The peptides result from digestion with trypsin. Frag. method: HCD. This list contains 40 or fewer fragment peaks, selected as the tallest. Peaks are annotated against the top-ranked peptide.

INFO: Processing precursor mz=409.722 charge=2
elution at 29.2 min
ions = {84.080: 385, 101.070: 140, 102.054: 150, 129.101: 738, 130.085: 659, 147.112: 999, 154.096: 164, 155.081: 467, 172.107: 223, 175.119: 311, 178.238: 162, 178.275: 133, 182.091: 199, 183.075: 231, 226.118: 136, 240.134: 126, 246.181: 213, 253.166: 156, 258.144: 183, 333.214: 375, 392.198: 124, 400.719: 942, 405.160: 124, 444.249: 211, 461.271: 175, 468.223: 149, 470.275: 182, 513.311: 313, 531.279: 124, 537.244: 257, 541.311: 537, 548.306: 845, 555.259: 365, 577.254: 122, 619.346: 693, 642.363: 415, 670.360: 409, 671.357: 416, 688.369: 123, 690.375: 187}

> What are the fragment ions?
147.112,y1 +K
246.181,y2 +V
333.214,y3 +S
461.271,y4 +Q
548.306,y5 +S
619.346,y6 +A
690.375,y7 +A
129.101,y1-H2O
130.085,y1-NH3
444.249,y4-NH3
531.279,y5-NH3
182.091,b2-H2O
183.075,b2-NH3
468.223,b5-H2O
555.259,b6-H2O
101.070,a1
172.107,a2
400.719,precursor-H2O^2+
84.080,imm K-NH3

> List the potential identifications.
QAASQSVK
Estimated confidence: high

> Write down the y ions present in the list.
y1, y2, y3, y4, y5, y6 and y7.

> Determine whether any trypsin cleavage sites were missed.
Zero.

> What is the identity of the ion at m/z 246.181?
The ion y2 gives the peak at m/z 246.181; it corresponds to the last 2 residues (VK), charge 1+.